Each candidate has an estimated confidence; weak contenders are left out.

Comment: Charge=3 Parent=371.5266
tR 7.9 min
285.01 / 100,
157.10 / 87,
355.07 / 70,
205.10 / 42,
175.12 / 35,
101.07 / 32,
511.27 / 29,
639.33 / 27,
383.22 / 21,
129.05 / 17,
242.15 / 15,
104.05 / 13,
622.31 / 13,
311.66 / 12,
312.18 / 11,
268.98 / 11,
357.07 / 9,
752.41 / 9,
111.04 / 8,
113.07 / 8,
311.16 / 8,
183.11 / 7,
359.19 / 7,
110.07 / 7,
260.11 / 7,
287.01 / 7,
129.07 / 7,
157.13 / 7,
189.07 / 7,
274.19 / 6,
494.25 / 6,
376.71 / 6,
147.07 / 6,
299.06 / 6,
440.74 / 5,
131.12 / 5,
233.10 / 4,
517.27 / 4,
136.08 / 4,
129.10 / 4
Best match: TMGALQQAHR
Certainty: 0.99
Modified residues: none
Formula: C45H77N17O14S
Monoisotopic mass: 1111.5557 Da
Mass error: +2.1 ppm
Matched intensity: 43%
Source protein: Uncharacterized protein (CHLRE_09g389150v5, A0A2K3DDM6)
Protein positions: 318-327
Taxon: Chlamydomonas reinhardtii
Order taken from the database: T1-M2, G3-A4
Marked peaks:
| m/z | ion |
|---|---|
| 175.12 | y1 |
| 312.18 | y2 |
| 383.22 | y3 |
| 511.27 | y4 |
| 639.33 | y5 |
| 752.41 | y6 |
| 376.71 | y6(2+) |
| 440.74 | y8(2+) |
| 233.10 | b2 |
| 494.25 | y4-17 |
| 622.31 | y5-17 |
| 311.66 | y5-17(2+) |
| 205.10 | a2 |
| 242.15 | GAL internal |
| 260.11 | MGA internal |
| 101.07 | Imm-Q |
| 104.05 | Imm-M |
| 110.07 | Imm-H |

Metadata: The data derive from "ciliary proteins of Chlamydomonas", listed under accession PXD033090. Species sampled: Chlamydomonas reinhardtii. Experimental condition: strain: 21gr (CC-1690, mt+); genotype: wild type; material: cilia. Digested with trypsin. Spectra from Q Exactive HF, fragmentation method HCD.